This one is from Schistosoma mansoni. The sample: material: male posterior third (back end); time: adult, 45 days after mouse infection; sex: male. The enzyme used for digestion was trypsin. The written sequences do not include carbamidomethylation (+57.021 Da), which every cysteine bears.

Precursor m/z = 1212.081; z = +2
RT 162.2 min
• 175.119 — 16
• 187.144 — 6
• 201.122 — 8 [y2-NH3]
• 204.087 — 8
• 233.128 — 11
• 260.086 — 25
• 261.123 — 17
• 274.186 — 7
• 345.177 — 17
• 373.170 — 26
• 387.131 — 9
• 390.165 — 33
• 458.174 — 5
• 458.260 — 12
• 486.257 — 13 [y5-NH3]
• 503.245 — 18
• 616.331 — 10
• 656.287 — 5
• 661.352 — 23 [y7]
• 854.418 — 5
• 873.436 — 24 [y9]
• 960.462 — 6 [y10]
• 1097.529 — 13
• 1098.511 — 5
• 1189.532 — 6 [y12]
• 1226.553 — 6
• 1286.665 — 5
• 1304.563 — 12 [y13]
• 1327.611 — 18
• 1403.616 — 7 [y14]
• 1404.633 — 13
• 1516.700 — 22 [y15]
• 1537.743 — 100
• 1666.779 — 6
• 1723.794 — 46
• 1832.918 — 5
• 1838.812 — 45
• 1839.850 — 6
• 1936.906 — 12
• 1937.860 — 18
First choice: SGFPYELIIVDDNSPDGTGEVAK, very likely, 90%
PTMs: none | Calculated monoisotopic mass: 2422.1540 Da | Explained intensity: 19% | Bond coverage: 7 of 22
Likely interfering peptide: SGDIIVNGEPITEGWMYGTVQR (2+, m/z 1211.59): y1 175.119, b3 260.086, b4 373.170, y7 854.418, y10 1226.553, y11 1327.611, y13 1537.743, y14 1666.779